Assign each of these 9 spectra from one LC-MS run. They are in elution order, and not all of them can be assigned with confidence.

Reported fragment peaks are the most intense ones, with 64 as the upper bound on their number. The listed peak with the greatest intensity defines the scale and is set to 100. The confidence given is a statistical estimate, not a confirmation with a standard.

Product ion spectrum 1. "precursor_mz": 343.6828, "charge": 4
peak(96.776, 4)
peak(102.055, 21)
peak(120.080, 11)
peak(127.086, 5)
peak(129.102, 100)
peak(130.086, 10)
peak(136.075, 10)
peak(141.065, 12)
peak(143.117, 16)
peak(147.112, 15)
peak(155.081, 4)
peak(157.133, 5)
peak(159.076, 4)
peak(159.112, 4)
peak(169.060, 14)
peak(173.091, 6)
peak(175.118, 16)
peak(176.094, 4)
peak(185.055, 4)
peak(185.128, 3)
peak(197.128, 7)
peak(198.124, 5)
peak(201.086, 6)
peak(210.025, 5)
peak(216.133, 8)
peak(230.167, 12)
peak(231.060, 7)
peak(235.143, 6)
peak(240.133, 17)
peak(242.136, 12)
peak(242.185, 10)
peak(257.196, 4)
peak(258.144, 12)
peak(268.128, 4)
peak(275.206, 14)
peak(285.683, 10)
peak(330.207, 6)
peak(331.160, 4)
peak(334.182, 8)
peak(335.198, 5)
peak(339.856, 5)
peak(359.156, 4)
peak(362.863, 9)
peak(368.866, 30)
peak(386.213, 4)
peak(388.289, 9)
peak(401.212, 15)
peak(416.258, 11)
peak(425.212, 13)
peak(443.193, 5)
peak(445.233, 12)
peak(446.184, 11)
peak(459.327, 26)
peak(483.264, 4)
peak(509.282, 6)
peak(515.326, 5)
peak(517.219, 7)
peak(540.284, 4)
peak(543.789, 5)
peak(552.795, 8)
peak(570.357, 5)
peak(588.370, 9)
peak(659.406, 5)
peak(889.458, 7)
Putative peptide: E[-18.0106]GVSKDDAEALKK, tentative; alternatively EGVS[-18.0106]KDDAEALKK, speculative
Precursor neutral mass: 1370.702 Da
What each peak is for the first candidate: immonium E 102.055; y1-H2O+ 129.102; y1-NH3+ 130.086; a2+ 141.065; y1+ 147.112; b2+ 169.060; y4++ 230.167; a3+ 240.133; y2-H2O+ 257.196; b3+ 268.128; y2+ 275.206; y5-H2O++ 285.683; y6++ 330.207; internal SKD 331.160; y9+++ 339.856; internal KDD 359.156; y10+++ 368.866; y3+ 388.289; y8++ 445.233; internal SKDD 446.184; y4+ 459.327; y9++ 509.282; y10-H2O++ 543.789; y10++ 552.795; y5-H2O+ 570.357; y5+ 588.370; y6+ 659.406; y8+ 889.458

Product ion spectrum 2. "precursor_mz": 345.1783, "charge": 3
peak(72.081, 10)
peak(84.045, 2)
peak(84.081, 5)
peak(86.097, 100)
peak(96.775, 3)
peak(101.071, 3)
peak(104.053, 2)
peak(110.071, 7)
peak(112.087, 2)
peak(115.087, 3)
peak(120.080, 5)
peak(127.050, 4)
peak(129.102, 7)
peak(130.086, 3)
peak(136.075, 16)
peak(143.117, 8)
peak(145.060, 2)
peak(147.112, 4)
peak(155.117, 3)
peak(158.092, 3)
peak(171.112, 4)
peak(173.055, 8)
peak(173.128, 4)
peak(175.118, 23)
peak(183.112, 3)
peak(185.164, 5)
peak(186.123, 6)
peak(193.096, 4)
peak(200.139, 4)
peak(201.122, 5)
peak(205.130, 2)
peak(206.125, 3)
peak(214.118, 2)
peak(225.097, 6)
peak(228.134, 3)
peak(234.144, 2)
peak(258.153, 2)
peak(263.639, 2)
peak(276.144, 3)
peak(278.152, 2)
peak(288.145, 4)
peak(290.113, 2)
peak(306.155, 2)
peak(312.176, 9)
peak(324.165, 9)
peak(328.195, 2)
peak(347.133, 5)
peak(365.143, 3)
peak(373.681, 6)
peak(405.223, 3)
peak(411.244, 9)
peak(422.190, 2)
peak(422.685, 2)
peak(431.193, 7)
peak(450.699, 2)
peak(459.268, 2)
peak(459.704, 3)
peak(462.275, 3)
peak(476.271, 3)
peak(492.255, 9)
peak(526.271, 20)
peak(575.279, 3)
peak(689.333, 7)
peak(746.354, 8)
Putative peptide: IGN[+0.9840]GYDVHR selected as M+2, tentative; alternatively IGNGYDVHR selected as M+3, tentative
Precursor neutral mass: 1032.513 Da (M+2 peak)
What each peak is for the first candidate: immonium V 72.081; immonium L/I 86.097; immonium H 110.071; immonium R-NH3 112.087; immonium Y 136.075; a2+ 143.117; internal GN[+0.9840]-CO 145.060; y1-NH3+ 158.092; b2+ 171.112; internal GN[+0.9840] 173.055; y1+ 175.118; y3++ 206.125; y4++ 263.639; y2+ 312.176; y6++ 373.681; y3+ 411.244; y7-H2O++ 422.190; y7-NH3++ 422.685; y7++ 431.193; y8-H2O++ 450.699; y8++ 459.704; y4+ 526.271; y5+ 689.333; y6+ 746.354

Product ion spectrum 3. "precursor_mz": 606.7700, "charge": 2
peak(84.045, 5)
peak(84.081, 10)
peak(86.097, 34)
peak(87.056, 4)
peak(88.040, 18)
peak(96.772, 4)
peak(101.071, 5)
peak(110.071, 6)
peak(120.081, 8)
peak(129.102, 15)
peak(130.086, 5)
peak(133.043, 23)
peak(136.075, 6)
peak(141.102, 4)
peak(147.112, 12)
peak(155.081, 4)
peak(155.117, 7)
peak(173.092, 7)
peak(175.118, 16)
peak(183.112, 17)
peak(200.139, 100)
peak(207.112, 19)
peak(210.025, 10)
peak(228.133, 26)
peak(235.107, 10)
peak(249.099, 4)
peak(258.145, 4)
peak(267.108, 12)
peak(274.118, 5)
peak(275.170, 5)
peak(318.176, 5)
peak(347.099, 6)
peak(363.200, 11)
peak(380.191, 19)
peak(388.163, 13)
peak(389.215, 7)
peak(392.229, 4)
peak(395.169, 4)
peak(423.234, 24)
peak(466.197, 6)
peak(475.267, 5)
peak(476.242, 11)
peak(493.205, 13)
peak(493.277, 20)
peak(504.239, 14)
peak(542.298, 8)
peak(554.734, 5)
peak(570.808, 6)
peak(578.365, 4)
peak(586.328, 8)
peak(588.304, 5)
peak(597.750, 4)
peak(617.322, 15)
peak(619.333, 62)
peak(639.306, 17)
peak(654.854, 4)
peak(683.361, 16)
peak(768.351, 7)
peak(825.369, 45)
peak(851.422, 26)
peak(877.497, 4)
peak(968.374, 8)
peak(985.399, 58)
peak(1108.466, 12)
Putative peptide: NLC[+57.0215]GEYSNQK, firm
Molecular formula: C49H77N15O19S; Cleavages seen: 8 of 9; Precursor neutral mass: 1211.525 Da; Specificity: one end was not made by the enzyme
What each peak is: immonium E-H2O 84.045; immonium K-NH3 84.081; immonium L/I 86.097; a1+ 87.056; immonium Q 101.071; y1-H2O+ 129.102; y1-NH3+ 130.086; immonium C(cam) 133.043; immonium Y 136.075; y1+ 147.112; a2+ 200.139; b2+ 228.133; y2-NH3+ 258.145; y2+ 275.170; internal C[+57.0215]GE 347.099; b3+ 388.163; y3+ 389.215; y4+ 476.242; y8++ 493.205; y5+ 639.306; y6+ 768.351; y7+ 825.369; y8-NH3+ 968.374; y8+ 985.399

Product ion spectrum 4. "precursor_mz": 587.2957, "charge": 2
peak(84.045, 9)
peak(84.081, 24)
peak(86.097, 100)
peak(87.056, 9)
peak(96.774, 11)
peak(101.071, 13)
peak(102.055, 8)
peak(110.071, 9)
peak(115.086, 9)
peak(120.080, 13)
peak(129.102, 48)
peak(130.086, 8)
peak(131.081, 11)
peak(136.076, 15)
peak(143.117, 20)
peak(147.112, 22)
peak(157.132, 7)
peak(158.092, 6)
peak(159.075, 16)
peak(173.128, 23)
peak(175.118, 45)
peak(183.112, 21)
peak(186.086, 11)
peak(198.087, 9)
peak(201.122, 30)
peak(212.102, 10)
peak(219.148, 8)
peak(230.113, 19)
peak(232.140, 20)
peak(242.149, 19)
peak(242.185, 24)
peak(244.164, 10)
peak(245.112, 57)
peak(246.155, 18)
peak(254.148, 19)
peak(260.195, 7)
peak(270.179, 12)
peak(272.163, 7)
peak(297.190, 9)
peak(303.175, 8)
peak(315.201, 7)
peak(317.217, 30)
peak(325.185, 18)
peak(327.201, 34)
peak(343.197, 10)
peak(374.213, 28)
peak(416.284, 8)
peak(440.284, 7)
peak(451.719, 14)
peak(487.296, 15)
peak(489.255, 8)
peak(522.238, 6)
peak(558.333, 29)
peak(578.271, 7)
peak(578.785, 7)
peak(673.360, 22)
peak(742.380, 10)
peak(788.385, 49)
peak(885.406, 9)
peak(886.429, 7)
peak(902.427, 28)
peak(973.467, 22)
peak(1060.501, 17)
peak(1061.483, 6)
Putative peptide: LSANDDAIAQR, fair
Precursor neutral mass: 1172.577 Da
What each peak is: immonium Q-NH3 84.045; immonium L/I 86.097; immonium N 87.056; immonium Q 101.071; internal SA-CO 131.081; y1-NH3+ 158.092; internal SA 159.075; a2+ 173.128; y1+ 175.118; b2-H2O+ 183.112; internal AN 186.086; b2+ 201.122; a3+ 244.164; b3-H2O+ 254.148; b3+ 272.163; y2+ 303.175; y3+ 374.213; y8++ 451.719; y4+ 487.296; y10-NH3++ 522.238; y5+ 558.333; prec-NH3++ 578.785; y6+ 673.360; y7+ 788.385; y8-NH3+ 885.406; y8+ 902.427; y9+ 973.467; y10+ 1060.501

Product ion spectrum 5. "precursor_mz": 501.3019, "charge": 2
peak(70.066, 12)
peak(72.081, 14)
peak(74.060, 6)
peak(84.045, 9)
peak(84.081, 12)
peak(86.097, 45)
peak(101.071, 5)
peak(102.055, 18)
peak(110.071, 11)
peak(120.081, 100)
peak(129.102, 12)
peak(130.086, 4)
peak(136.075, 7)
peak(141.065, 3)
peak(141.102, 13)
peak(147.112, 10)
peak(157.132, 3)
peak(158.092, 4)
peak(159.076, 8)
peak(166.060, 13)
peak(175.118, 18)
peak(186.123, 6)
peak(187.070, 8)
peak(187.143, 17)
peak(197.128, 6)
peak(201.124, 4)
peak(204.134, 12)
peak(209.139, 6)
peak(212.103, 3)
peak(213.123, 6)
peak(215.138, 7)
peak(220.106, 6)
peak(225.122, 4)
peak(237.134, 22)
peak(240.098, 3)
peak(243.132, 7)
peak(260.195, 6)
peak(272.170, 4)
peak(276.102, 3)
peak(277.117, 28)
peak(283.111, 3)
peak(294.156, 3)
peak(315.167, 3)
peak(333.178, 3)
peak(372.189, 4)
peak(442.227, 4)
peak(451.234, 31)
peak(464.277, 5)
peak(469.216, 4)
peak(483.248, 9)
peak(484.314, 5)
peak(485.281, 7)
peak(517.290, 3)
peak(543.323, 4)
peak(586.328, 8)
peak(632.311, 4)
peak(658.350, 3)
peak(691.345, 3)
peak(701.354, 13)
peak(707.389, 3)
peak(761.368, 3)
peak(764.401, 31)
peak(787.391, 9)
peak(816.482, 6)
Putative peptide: K[+57.0215]SLVALEGK, tentative; alternatively [+57.0215]-KSLVALEGK, speculative
Precursor neutral mass: 1000.589 Da
What each peak is for the first candidate: immonium V 72.081; immonium E-H2O 84.045; immonium K-NH3 84.081; immonium L/I 86.097; immonium E 102.055; y1-H2O+ 129.102; y1-NH3+ 130.086; y1+ 147.112; y2-H2O+ 186.123; y2+ 204.134; y3-H2O+ 315.167; y3+ 333.178; y8+ 816.482

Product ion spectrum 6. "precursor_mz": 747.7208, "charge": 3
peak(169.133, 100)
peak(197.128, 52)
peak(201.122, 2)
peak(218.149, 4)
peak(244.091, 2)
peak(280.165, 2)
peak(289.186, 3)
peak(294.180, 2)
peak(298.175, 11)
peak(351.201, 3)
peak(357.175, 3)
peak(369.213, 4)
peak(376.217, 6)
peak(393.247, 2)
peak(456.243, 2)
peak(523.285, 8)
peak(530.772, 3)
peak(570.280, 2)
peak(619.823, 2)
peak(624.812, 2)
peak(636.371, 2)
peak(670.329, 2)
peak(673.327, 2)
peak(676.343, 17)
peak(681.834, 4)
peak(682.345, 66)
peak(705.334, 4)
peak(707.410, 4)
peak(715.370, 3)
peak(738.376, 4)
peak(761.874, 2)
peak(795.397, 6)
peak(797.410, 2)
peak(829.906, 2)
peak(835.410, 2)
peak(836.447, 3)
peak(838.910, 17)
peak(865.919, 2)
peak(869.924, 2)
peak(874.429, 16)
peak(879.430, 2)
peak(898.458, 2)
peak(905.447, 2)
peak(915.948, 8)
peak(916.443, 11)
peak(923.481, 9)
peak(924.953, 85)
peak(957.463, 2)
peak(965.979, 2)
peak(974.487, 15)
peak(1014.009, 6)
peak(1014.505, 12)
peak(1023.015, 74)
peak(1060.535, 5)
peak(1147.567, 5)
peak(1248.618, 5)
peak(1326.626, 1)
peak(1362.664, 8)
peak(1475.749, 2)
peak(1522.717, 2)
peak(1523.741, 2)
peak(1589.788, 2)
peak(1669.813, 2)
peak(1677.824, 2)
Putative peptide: PVPVTASNLNTSHSEAIFSAAK, firm
Molecular formula: C98H157N27O33; Cleavages seen: 20 of 21; Precursor neutral mass: 2240.141 Da; Specificity: one end was not made by the enzyme
What each peak is: a2+ 169.133; b2+ 197.128; y2-NH3+ 201.122; y2+ 218.149; internal PVT-H2O 280.165; y3+ 289.186; b3+ 294.180; internal PVT 298.175; internal PVTA 369.213; y4+ 376.217; b4+ 393.247; internal PVTAS 456.243; y5+ 523.285; y10++ 530.772; y12++ 624.812; y6+ 636.371; y13-NH3++ 673.327; y13++ 681.834; y20+++ 682.345; y7+ 707.410; y21+++ 715.370; y14++ 738.376; y15++ 795.397; y16-H2O++ 829.906; y8+ 836.447; y16++ 838.910; y17-NH3++ 865.919; y17++ 874.429; y18-H2O++ 915.948; y18-NH3++ 916.443; y9+ 923.481; y18++ 924.953; y19-NH3++ 965.979; y19++ 974.487; y20-H2O++ 1014.009; y20-NH3++ 1014.505; y20++ 1023.015; y10+ 1060.535; y11+ 1147.567; y12+ 1248.618; y13+ 1362.664; y14+ 1475.749; y15+ 1589.788

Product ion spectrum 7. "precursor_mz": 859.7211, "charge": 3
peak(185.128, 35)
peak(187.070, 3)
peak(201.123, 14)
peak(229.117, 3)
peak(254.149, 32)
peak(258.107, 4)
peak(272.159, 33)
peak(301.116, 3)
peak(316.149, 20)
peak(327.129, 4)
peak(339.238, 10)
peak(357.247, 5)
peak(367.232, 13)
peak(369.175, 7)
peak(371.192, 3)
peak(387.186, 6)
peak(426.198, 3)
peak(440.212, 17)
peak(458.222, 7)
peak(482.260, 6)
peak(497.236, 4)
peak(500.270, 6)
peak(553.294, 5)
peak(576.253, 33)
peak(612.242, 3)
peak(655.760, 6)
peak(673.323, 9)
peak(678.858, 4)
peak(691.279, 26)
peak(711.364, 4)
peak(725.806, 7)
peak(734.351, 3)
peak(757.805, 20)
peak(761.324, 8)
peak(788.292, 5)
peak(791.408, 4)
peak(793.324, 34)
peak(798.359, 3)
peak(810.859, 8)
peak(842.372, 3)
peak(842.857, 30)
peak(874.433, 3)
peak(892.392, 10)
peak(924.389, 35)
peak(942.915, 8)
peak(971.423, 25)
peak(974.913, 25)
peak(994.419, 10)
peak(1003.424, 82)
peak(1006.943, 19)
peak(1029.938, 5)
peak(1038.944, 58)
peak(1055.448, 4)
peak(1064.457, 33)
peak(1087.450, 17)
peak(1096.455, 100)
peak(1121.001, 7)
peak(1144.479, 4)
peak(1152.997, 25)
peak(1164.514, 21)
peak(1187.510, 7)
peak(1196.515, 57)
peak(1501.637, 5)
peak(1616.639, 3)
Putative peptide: ALSIDAGTYVAGFSNM[+15.9949]RN[+0.9840]DGC[+57.0215]SPR selected as M+1, fair; alternatively ALSIDAGTYVAGFSN[+0.9840]M[+15.9949]RNDGC[+57.0215]SPR selected as M+1, speculative
Precursor neutral mass: 2576.141 Da (M+1 peak)
What each peak is for the first candidate: b2+ 185.128; internal DA 187.070; internal LS 201.123; internal ID 229.117; b3-H2O+ 254.149; b3+ 272.159; internal SID 316.149; b4-H2O+ 367.232; internal SIDA 387.186; b5-H2O+ 482.260; b5+ 500.270; b6-H2O+ 553.294; y5+ 576.253; y10++ 612.242; y11++ 655.760; y6+ 691.279; b8-H2O+ 711.364; y13-CH4SO++ 725.806; y13++ 757.805; y14-CH4SO++ 761.324; y7-H2O+ 788.292; y14++ 793.324; y15-CH4SO++ 810.859; y15++ 842.857; b9-H2O+ 874.433; y16-CH4SO++ 892.392; y16++ 924.389; y17-CH4SO++ 942.915; y18-CH4SO++ 971.423; y17++ 974.913; y18-H2O++ 994.419; y18++ 1003.424; y19-CH4SO++ 1006.943; y19-H2O++ 1029.938; y19++ 1038.944; y20-CH4SO++ 1064.457; y20-H2O++ 1087.450; y20++ 1096.455; b22-NH3++ 1144.479; b22++ 1152.997; y22-CH4SO++ 1164.514; y22-H2O++ 1187.510; y22++ 1196.515

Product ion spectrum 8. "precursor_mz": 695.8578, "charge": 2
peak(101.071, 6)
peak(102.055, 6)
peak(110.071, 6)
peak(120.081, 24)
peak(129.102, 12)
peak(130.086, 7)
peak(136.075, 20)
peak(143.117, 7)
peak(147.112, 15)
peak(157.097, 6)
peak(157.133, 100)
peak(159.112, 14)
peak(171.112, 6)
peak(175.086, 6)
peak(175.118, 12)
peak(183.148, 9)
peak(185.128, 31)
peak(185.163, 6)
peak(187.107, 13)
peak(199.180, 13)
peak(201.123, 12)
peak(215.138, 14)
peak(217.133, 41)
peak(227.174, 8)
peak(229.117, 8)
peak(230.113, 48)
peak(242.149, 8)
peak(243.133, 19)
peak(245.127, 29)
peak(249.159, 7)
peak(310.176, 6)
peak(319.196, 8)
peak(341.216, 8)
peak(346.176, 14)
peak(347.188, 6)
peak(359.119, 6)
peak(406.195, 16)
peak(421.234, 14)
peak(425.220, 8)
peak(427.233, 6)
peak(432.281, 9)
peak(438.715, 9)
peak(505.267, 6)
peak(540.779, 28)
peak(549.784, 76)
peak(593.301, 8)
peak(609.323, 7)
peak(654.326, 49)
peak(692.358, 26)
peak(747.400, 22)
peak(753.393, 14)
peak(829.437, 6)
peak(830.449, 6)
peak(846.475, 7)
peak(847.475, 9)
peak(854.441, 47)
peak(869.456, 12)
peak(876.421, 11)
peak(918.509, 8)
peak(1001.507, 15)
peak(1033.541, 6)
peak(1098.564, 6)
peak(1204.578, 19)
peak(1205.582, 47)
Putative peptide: AIGDDAVWELATK selected as M+2, firm
Molecular formula: C62H97N15O21; Cleavages seen: 7 of 12; Precursor neutral mass: 1389.701 Da (M+2 peak)
What each peak is: immonium E 102.055; y1-H2O+ 129.102; y1-NH3+ 130.086; y1+ 147.112; a2+ 157.133; b2+ 185.128; b3+ 242.149; y3+ 319.196; internal GDDA 359.119; y4+ 432.281; y6+ 747.400; y7-NH3+ 829.437; y7+ 846.475; y7+ isotope 847.475; y11+ 1204.578; y11+ isotope 1205.582

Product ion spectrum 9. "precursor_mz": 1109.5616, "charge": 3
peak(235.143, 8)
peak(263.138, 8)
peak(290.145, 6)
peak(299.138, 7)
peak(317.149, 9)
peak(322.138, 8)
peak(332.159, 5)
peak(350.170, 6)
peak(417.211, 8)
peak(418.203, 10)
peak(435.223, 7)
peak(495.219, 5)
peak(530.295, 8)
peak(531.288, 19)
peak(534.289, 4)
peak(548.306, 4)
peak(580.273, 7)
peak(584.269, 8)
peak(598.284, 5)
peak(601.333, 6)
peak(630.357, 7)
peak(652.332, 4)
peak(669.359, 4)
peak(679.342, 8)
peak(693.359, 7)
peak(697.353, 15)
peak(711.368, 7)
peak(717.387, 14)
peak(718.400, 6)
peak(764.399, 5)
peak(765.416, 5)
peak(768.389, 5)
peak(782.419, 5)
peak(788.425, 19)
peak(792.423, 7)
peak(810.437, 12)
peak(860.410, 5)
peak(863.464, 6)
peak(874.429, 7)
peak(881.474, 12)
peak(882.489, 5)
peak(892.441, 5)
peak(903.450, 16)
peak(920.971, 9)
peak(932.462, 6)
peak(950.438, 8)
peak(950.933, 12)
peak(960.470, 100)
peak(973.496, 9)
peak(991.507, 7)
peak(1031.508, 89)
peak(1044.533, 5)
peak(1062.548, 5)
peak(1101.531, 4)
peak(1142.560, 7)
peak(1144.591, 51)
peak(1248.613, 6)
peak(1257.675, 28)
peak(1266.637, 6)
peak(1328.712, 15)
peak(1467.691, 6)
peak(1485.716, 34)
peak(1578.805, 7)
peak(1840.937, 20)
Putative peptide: MAAC[+57.0215]LRDGEIVLRYVSYALLAGDASVLQDR selected as M+1, good
Molecular formula: C144H237N41O45S2; Cleavages seen: 14 of 29; Precursor neutral mass: 3325.663 Da (M+1 peak)
What each peak is: internal YV-CO 235.143; internal YV 263.138; y2+ 290.145; internal SYA 322.138; internal YVS-H2O 332.159; internal YVS 350.170; y3+ 418.203; internal SYAL 435.223; y4+ 531.288; y5+ 630.357; y6+ 717.387; y7+ 788.425; y8+ 903.450; y17++ 920.971; y9+ 960.470; y10+ 1031.508; y11+ 1144.591; y12+ 1257.675; y13+ 1328.712; y15+ 1578.805; y17+ 1840.937

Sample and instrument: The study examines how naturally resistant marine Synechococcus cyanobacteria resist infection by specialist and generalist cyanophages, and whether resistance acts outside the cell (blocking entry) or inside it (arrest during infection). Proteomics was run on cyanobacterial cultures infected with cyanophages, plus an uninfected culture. Recorded for this sample: organism: Synechococcus; treatment: cyanophage infection. Digestion protease: trypsin. Mass spectrometer Q Exactive, fragmentation HCD.